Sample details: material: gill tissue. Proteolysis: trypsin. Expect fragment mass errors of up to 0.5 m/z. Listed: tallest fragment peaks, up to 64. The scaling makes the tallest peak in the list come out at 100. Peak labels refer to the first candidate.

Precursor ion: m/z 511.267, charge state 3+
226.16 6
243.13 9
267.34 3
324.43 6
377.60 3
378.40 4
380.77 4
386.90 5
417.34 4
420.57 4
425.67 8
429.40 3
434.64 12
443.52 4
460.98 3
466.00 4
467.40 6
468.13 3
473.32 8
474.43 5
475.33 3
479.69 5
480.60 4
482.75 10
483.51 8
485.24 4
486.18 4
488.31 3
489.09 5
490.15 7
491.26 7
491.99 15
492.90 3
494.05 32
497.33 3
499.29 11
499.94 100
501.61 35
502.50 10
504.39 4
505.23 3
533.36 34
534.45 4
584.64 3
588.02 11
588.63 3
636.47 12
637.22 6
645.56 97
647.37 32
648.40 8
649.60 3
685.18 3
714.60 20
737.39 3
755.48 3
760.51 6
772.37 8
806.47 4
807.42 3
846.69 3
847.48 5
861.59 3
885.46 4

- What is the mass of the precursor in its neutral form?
  Computed: 1530.779 Da. Method: (m/z − 1.00728) × 3.

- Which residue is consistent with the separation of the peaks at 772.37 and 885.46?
  For a gap of 113.09, the match is leucine or isoleucine (L/I), with residue mass 113.08.

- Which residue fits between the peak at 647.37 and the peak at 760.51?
  With a residue mass of 113.08, leucine or isoleucine (L/I) matches the gap of 113.14.

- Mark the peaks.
  533.36 is y5, 647.37 is y6 +N, 760.51 is y7 +I, 380.77 is y7(2+), 861.59 is y8 +T, 588.02 is y11(2+) +NKA, 645.56 is y12(2+) +D, 243.13 is b2 +NQ, 772.37 is b7, 885.46 is b8 +I, 499.94 is b9(2+) +N, 636.47 is y12-H2O(2+), 434.64 is b8-H2O(2+) or b8-NH3(2+), 534.45 is y5+i, 648.40 is y6+i

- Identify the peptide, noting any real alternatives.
  NQDNKATINPAFAK, 99%

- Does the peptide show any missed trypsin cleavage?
  No cut occurred after K5, so the count is 1.

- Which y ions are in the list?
  y5, y6, y7, y8, y11 and y12.

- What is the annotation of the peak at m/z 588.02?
  The signal at m/z 588.02 is annotated y11(2+): the last 11 residues (NKATINPAFAK), charge 2+.